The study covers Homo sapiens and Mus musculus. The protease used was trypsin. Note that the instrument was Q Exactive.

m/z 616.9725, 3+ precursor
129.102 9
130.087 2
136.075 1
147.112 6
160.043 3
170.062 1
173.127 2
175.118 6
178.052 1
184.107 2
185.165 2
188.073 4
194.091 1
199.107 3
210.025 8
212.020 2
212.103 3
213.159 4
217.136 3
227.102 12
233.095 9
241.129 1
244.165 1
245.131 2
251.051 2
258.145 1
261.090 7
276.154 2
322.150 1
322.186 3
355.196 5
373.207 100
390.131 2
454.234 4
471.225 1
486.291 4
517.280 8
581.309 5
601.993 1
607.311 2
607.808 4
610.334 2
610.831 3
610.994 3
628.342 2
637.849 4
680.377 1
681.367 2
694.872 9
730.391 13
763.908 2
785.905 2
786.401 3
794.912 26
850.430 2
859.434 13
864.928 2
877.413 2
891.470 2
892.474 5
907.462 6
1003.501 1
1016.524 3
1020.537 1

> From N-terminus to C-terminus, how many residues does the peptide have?
Peptide length = 15 residues.

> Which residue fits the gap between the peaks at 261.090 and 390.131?
The difference is 129.041, which corresponds to glutamate (E), residue mass 129.043.

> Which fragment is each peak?
y_1 at 175.12, y_8++ at 517.28, y_9++ at 581.31, y_10++ at 637.85, y_11++ at 694.87, y_12++ at 730.39, y_13++ at 794.91, y_14++ at 859.43, b_2 at 261.09, b_3 at 390.13, y_8-NH3 at 1016.52, y_13-H2O++ at 785.91, y_13-NH3++ at 786.40, y_14-H2O++ at 850.43, a_2 at 233.10, Y immonium at 136.08

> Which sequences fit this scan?
MEEANIQPNRVTYQR
Confidence in the match: 99%
Next best: nothing close

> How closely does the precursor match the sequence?
m/z calculated: 616.9722. Resulting error: +0.5 ppm.

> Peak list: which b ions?
b2 and b3.

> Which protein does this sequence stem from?
Leucine-rich PPR motif-containing protein, mitochondrial (LRPPRC, P42704, Homo sapiens), residues 188 to 202.